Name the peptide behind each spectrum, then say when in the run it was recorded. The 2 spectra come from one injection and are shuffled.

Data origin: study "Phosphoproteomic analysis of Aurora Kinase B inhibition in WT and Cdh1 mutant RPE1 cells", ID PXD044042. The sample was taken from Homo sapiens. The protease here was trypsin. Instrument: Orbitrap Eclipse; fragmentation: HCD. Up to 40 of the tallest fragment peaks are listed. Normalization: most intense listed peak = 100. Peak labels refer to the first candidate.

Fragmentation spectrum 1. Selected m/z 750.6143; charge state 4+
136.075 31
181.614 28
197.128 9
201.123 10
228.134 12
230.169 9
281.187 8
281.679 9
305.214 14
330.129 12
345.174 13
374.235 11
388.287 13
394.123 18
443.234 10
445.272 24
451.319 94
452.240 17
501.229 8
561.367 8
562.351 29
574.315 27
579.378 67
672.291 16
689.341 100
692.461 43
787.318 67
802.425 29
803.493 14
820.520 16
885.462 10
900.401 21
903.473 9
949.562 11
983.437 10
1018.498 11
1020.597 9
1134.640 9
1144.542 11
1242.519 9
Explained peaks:
689.341	b4-H3PO4
451.319	y1
579.378	y2
787.318	b4
692.461	y3
136.075	immonium Y
802.425	b5-H3PO4
562.351	y2-NH3
574.315	b3-H3PO4
445.272	b2-H3PO4
900.401	b5
394.123	YDD internal
820.520	y4
672.291	b3
803.493	y4-NH3
305.214	tag ion
228.134	LN internal
330.129	DDV internal
1018.498	b7-H3PO4
949.562	y5
983.437	b6-H2O
903.473	b6-H3PO4
1134.640	y7
1242.519	b9-H2O
1020.597	y6
281.679	y2-NH3 2+
561.367	y2-H2O
Top hit: [TMTpro]-S[Phospho]AEDLTDGSYDDVLNAEQLQK[TMTpro]
How sure: firm
tR = 81.7 min

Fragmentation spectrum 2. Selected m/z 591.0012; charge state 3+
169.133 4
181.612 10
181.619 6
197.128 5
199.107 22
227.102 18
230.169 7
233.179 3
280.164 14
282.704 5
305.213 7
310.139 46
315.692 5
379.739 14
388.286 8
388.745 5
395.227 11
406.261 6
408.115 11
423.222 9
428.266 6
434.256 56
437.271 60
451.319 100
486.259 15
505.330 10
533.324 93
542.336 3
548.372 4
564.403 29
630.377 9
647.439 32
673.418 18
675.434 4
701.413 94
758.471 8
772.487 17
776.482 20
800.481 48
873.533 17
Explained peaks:
451.319	y1
701.413	b4
533.324	b2
437.271	y5-H3PO4 2+
434.256	b1
800.481	b5
647.439	y3-H3PO4
564.403	y2
199.107	PE-CO internal
776.482	y4-H3PO4
673.418	a4
227.102	PE internal
772.487	a5
873.533	y5-H3PO4
486.259	y5 2+
408.115	PET[Phospho] internal
505.330	a2
630.377	b3
305.213	tag ion
406.261	a1
197.128	VP internal
282.704	y2 2+
388.745	y4-H3PO4 2+
169.133	VP-CO internal
Top hit: [TMTpro]-EVPAVPET[Phospho]LK[TMTpro]
How sure: firm
tR = 59.5 min